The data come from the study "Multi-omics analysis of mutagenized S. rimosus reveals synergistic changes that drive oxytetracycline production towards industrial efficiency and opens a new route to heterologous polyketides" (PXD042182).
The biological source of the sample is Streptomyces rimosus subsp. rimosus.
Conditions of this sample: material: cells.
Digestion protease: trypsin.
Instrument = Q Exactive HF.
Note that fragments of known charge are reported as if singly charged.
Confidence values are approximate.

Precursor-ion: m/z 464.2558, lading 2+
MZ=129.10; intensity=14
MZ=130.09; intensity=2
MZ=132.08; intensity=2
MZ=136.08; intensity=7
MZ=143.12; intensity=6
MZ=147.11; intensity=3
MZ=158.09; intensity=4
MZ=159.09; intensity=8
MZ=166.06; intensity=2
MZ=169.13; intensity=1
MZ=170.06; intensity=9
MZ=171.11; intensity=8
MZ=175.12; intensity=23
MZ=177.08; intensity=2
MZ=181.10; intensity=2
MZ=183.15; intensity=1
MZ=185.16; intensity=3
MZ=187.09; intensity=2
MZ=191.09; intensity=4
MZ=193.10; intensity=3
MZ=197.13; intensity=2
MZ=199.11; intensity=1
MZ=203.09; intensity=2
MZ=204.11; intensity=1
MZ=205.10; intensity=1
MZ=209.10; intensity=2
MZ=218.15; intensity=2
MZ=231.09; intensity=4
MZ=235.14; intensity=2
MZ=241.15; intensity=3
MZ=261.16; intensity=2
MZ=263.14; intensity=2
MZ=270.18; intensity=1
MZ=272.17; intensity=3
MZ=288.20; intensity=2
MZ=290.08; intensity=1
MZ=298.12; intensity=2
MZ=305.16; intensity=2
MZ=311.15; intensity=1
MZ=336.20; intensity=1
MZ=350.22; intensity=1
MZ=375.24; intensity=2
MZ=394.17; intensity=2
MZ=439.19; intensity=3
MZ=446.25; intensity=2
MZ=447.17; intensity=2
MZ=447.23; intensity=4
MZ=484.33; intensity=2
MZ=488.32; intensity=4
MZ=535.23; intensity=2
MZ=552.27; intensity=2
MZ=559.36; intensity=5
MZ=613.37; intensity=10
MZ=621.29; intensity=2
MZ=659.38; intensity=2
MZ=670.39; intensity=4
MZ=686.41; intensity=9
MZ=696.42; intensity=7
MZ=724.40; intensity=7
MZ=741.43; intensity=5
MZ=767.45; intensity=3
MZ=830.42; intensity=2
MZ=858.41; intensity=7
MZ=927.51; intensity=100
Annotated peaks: 175.12 [y1], 272.17 [y2], 484.33 [y4], 613.37 [y5], 741.43 [y6], 158.09 [y1-NH3], 724.40 [y6-NH3], 298.12 [b2-NH3], 927.51 [precursor], 159.09 [W immonium]
Proposed sequence: WQEIVPR, probability 99%
Calculated monoisotopic mass: 926.4974 Da; Precursor error: -0.4 ppm; Explained intensity: 49%; Protein match: Probable allantoicase (alc, A0ABY3Z750); Organism: Streptomyces rimosus; Residues the ladder does not order: I4-V5